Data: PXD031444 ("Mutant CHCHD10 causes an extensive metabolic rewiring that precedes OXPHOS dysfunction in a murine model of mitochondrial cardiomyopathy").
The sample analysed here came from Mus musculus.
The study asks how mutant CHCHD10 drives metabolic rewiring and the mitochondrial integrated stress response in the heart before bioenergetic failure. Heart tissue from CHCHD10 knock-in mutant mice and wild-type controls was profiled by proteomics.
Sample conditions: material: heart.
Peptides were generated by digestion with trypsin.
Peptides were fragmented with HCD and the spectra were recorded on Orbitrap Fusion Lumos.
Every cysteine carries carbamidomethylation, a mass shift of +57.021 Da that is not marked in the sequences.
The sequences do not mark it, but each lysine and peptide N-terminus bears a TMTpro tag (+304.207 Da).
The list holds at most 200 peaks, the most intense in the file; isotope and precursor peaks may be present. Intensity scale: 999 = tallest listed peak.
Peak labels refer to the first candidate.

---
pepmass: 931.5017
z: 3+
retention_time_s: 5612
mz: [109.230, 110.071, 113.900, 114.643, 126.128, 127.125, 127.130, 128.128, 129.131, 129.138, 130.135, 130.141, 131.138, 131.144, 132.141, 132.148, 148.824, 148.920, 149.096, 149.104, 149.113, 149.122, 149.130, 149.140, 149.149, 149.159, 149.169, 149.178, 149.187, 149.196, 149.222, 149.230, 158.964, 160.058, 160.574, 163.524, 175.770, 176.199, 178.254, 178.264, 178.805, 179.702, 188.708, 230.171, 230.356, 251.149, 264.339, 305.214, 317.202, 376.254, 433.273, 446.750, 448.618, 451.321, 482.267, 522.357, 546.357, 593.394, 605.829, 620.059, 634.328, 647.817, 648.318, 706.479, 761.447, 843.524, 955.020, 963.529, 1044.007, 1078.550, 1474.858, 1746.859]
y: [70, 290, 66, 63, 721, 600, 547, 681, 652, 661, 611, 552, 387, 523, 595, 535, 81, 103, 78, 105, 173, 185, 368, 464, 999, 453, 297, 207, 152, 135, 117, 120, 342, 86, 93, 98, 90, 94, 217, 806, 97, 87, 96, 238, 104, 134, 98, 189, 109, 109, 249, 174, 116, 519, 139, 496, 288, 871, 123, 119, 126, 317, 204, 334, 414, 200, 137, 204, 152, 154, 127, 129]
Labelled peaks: 451.321 is y1 +K; 522.357 is y2 +A; 593.394 is y3 +A; 706.479 is y4 +L; 433.273 is b1 +Q; 546.357 is b2 +I; 761.447 is b4 +SQ; 963.529 is b6 +MA; 1078.550 is b7 +D; 1044.007 is b16^2; 110.071 is imm H; 305.214 is tag ion; 126.128 is reporter ion; 127.125 is reporter ion; 127.130 is reporter ion; 128.128 is reporter ion; 129.131 is reporter ion; 129.138 is reporter ion; 130.135 is reporter ion; 130.141 is reporter ion; 131.138 is reporter ion; 131.144 is reporter ion; 132.141 is reporter ion; 132.148 is reporter ion
Shortlist:
1. QISQMADDTVAELDQHLAAK - very strong
PTMs: only the fixed ones | Backbone bonds with an ion: 9 of 19 | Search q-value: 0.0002 | Source protein: Ribosome-recycling factor, mitochondrial (Mrrf, Q9D6S7) | Residues: 237-256 | Organism: Mus musculus | Precursor neutral mass: 2791.483 Da | Stretches of unproven order: S3-Q4, M5-A6, D8-H16